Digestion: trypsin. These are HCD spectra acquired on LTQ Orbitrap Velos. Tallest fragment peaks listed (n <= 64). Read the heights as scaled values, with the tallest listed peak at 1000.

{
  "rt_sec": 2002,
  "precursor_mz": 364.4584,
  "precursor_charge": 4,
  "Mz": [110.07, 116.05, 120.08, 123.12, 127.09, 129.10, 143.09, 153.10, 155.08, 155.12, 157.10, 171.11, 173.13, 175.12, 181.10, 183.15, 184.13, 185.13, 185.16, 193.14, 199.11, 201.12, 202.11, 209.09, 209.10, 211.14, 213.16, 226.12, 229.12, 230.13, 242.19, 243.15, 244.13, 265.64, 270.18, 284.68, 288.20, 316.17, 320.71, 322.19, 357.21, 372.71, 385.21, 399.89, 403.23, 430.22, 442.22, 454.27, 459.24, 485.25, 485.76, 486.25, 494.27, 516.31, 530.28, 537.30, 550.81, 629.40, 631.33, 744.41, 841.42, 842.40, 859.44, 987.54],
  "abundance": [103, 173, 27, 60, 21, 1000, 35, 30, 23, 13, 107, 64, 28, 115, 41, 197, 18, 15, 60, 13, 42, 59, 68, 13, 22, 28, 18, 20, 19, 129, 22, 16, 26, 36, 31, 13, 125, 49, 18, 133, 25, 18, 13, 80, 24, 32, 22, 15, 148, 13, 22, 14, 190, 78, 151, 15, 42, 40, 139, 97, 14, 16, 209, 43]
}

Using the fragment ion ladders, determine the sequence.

Precursor m/z 364.4584, charge 4+, neutral mass 1453.804 Da.

y fragments, read from the C-terminus, starting with one water and one proton (19.018):
y1 175.12: +156.10 = R
y2 322.19: +147.07 = F
y3 459.24: +137.05 = H
y4 530.28: +71.04 = A
y5 631.33: +101.05 = T
y6 744.41: +113.08 = L/I
y7 859.44: +115.03 = D
y8 987.54: +128.10 = K
The last y ion falls 467.27 short of MH+, which corresponds to a stretch of undetermined residues

Partial sequence: (467.27 Da)KDLTAHFR. Leu and Ile weigh the same, so both are written L.

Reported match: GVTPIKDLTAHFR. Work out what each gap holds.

GVTPI accounts for the 467.27 gap (calc. 467.274).
Whole peptide: calculated 1453.804 Da, measured 1453.804.

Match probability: 99%
Ion assignments:
110.07 → imm. H
120.08 → imm. F
129.10 → a2
157.10 → b2
171.11 → internal TP-CO
173.13 → internal VT-CO
175.12 → y1
181.10 → internal TP-H2O
183.15 → internal PI-CO
199.11 → internal TP
201.12 → internal VT
209.10 → internal AH
211.14 → internal PI
229.12 → internal DL
230.13 → y3++
242.19 → internal IK
244.13 → internal KD
265.64 → y4++
316.17 → y5++
322.19 → y2
357.21 → internal IKD
372.71 → y6++
399.89 → y10+++
430.22 → y7++
442.22 → y3-NH3
454.27 → b9-H2O++
459.24 → y3
485.76 → y8-NH3++
494.27 → y8++
530.28 → y4
550.81 → y9++
631.33 → y5
744.41 → y6
859.44 → y7
987.54 → y8